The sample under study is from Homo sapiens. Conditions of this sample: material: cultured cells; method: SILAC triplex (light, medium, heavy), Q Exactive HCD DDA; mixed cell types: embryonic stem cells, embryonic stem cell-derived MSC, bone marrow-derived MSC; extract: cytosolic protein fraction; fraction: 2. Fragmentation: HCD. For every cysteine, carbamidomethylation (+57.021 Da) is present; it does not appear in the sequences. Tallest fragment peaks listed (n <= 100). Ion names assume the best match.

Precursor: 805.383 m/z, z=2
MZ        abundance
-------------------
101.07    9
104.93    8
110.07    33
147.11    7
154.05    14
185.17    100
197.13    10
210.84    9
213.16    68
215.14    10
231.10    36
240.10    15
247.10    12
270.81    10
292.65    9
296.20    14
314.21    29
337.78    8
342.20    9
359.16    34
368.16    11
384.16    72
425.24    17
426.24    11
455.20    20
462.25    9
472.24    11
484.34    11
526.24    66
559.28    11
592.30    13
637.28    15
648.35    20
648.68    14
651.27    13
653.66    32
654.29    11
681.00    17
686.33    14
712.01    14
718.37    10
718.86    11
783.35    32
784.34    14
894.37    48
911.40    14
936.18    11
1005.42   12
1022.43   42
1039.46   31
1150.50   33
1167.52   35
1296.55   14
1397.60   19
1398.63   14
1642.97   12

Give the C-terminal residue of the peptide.
N, that is, asparagine.

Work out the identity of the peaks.
247.10 y2 +NN, 384.16 y3 +H, 455.20 y4 +A, 526.24 y5 +A, 654.29 y6 +Q, 783.35 y7 +E, 911.40 y8 +Q, 1039.46 y9 +Q, 1167.52 y10 +Q, 1296.55 y11 +E, 1397.60 y12 +T, 213.16 b2 +VL, 314.21 b3 +T, 637.28 y6-17, 894.37 y8-17, 1022.43 y9-17, 1150.50 y10-17, 296.20 b3-18, 425.24 b4-18, 185.17 a2, 197.13 internal-LT-18, 215.14 internal-LT, 231.10 internal-TE, 359.16 internal-TEQ, 472.24 internal-LTEQ, 101.07 imm. Q, 110.07 imm. H

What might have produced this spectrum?
VLTEQQQEQAAHNN
Confidence in the match: firm

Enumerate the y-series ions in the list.
y2, y3, y4, y5, y6, y7, y8, y9, y10, y11 and y12.